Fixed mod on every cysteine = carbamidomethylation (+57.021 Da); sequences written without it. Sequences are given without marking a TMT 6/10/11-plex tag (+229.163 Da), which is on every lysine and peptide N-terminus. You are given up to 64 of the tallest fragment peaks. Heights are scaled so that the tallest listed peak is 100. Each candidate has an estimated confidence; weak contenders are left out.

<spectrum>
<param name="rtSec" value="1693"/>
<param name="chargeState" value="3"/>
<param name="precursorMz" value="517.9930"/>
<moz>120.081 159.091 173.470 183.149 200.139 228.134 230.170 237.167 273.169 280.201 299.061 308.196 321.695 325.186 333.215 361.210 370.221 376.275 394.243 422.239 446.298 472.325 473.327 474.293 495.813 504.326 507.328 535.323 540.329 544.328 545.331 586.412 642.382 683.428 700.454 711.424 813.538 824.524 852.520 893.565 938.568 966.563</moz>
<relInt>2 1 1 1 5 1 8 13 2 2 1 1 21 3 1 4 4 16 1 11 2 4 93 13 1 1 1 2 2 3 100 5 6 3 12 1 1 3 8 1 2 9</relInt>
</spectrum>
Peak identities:
- y1 +K, 376.28
- y2 +P, 473.33
- y2++, 237.17
- y3 +L, 586.41
- y4 +N, 700.45
- y5 +I, 813.54
- y7++ +PP, 504.33
- b1 +M, 361.21
- b2 +L, 474.29
- b3 +A, 545.33
- b4 +P, 642.38
- b6 +PI, 852.52
- b7 +N, 966.56
- y4-NH3, 683.43
- y6-NH3, 893.57
- y7-NH3++, 495.81
- a1, 333.22
- a2, 446.30
- a6, 824.52
- a7, 938.57
- internal IN-CO, 200.14
- internal IN, 228.13
- internal PPI, 308.20
- internal PIN, 325.19
- internal PPIN, 422.24
- internal PPINL, 535.32
- intact tag, 230.17
Hits:
#1 MLAPPINLPK [almost certain, 99%]
Mods: only the fixed ones | Calculated monoisotopic mass: 1550.9624 Da | Explained intensity: 87% | Bonds covered: 9 of 9 | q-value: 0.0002 | Source protein: 3-hydroxyanthranilate 3,4-dioxygenase (BNA1, G0SCC1) | Residues: 1-10 | Taxon: Chaetomium thermophilum | Measured neutral mass: 1550.957 Da

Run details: This sample is of Thermochaetoides thermophila origin. Recorded for this sample: strain: CGMCC 3.17990; material: mycelium; medium: CCM medium; time: 3 days growth; temperature: 30, 50 and 55 °C mixed in one TMT set; fraction: 14. Digest: trypsin. MS instrument: Q Exactive Plus | fragmentation: HCD.